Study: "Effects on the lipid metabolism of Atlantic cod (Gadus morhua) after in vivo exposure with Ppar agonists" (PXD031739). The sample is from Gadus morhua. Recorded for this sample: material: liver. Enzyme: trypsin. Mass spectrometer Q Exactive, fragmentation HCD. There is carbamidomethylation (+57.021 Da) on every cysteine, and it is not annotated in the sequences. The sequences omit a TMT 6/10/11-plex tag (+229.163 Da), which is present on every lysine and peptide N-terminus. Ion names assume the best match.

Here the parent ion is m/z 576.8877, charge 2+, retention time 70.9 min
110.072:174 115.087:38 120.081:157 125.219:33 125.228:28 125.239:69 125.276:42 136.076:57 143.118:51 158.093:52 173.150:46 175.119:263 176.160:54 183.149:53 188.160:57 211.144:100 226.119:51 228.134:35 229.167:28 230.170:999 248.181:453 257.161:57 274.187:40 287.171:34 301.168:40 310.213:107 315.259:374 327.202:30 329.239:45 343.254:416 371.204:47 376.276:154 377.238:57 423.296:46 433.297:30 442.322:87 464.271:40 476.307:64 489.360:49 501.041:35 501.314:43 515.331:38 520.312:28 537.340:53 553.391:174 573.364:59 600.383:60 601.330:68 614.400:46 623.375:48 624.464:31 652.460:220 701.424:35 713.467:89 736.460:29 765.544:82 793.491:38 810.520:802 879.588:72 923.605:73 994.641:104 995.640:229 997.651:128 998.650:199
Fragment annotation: 175.119 y1 +R, 274.187 y2 +V, 501.314 y4 +LN, 600.383 y5 +V, 713.467 y6 +L, 810.520 y7 +P, 343.254 b1 +L, 553.391 b3 +PL, 652.460 b4 +V, 765.544 b5 +L, 879.588 b6 +N, 158.093 y1-17, 257.161 y2-17, 371.204 y3-17, 793.491 y7-17, 315.259 a1, 624.464 a4, 310.213 PLV internal, 327.202 VLN internal, 423.296 PLVL internal, 537.340 PLVLN internal, 230.170 tag ion
Best match: LPLVLNVR [99%]
PTMs: only the fixed ones
Chemical formula: C51[13C]4H98N13[15N]O12
Explained intensity: 56%
Bonds covered: 7 of 7
Probable second peptide in the scan: VLMQSPQVVAAVVR, 3+, precursor 576.01. Ions: 442.322 b2, 515.331 y5, 573.364 b3, 614.400 y6, 701.424 b4